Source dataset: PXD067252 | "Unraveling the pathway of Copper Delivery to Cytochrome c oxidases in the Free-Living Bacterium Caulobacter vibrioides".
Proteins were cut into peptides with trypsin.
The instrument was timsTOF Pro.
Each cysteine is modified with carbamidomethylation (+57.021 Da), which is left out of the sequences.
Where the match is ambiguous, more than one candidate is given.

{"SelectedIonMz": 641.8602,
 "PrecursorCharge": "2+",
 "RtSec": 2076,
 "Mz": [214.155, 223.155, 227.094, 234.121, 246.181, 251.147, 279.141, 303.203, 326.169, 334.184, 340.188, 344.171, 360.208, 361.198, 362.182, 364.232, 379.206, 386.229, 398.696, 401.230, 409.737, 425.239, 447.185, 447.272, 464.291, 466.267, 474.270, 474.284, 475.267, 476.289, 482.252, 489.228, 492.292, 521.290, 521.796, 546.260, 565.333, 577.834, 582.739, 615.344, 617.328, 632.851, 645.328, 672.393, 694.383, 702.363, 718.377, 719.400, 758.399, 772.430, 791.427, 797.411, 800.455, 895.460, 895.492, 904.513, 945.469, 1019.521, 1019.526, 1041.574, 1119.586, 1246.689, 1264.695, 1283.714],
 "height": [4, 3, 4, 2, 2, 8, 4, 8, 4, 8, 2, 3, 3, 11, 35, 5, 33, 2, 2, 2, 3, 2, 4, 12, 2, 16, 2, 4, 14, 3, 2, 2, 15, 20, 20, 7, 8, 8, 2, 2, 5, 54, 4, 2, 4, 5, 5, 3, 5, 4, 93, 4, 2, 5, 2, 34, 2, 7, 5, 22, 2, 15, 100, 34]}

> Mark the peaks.
mz,ion
791.43,y7+
632.85,prec-H2O++
362.18,b3-NH3+
904.51,y8+
379.21,b3+
1041.57,y9+
521.80,y9++ 13C
521.29,y9++
466.27,y4+
492.29,b4+
475.27,b4-NH3+
361.20,b3-H2O+
303.20,y3+
577.83,y10++
565.33,y5+
364.23,int(LHL)
1019.53,b9-H2O+
214.16,a2+
326.17,int(PEV)
645.33,int(PEVYGV)
694.38,y6+
474.28,b4-H2O+
1119.59,b10-NH3+
246.18,y2+
482.25,b8-NH3++
340.19,int(LPE)

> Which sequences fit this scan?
{"QLHLPEVYGVK": "very strong, 99%"}

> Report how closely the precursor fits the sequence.
Theory gives m/z 641.8613; the error is then -1.8 ppm.

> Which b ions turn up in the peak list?
b3 and b4.

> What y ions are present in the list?
y2, y3, y4, y5, y6, y7, y8, y9 and y10.